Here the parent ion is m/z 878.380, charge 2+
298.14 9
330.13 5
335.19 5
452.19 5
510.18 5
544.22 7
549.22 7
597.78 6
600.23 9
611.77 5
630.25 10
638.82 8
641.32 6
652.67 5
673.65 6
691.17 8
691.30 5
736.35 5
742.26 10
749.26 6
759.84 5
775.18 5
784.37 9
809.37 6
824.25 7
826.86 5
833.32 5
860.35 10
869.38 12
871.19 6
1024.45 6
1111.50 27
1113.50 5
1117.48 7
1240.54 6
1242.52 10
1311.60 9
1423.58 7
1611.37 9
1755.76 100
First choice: VSEEAESQQQW(+3.99)DTSK
Chance of being right: 0.35
Alternative assignments: anything else - 0.65
Fragment matches: b3-H2O 298.14; internal EEA 330.13; y3 335.19; y10-H2O 2+ 611.77; b8 860.35; prec-H2O 2+ 869.38; y8 1024.45; y9 1111.50; y10 1240.54; y11 1311.60; y12-NH3 1423.58; prec 1755.76

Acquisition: Organism(s): Homo sapiens. Protease used: trypsin. These spectra were measured on timsTOF Pro 2.